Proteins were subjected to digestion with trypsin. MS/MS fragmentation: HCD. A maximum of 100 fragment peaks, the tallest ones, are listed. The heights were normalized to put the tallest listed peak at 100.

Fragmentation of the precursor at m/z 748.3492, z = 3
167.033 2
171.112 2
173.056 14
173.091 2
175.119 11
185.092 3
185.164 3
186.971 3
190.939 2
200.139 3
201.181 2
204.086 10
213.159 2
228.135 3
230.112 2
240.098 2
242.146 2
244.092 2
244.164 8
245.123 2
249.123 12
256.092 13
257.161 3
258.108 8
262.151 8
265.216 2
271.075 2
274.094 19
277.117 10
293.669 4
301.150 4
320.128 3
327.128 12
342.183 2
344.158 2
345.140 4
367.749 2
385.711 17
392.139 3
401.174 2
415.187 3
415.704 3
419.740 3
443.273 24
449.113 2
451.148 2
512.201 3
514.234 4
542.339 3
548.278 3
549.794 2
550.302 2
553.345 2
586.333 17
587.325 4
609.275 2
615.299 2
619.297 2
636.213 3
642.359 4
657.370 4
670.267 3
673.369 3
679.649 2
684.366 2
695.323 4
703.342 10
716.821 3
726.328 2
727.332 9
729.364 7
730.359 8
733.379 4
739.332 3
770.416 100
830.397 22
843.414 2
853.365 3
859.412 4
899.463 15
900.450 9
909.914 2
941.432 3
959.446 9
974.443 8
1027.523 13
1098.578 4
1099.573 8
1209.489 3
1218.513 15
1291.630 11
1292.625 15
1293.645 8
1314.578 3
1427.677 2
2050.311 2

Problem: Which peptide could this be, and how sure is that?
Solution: (carb)-ETAQNTQTGNQQEPSPNLSR - 99%

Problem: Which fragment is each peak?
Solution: 175.12 y_1; 262.15 y_2; 586.33 y_5; 293.67 y_5++; 673.37 y_6; 770.42 y_7; 385.71 y_7++; 899.46 y_8; 1027.52 y_9; 1427.68 y_13; 173.06 b_1; 345.14 b_3; 245.12 y_2-NH3; 941.43 y_17-NH3++; 256.09 b_2-H2O; 327.13 b_3-H2O; 301.15 TAQ internal; 344.16 QNT internal

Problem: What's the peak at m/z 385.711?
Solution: The signal at m/z 385.711 is annotated y_7++: the last 7 residues (PSPNLSR), charge 2+.

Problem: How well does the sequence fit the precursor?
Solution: From the calculated m/z, 748.3476, an error of +2.1 ppm follows.

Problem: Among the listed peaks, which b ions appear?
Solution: b1 and b3.

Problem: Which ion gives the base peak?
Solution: That peak, m/z 770.416, is y_7: the last 7 residues (PSPNLSR), charge 1+.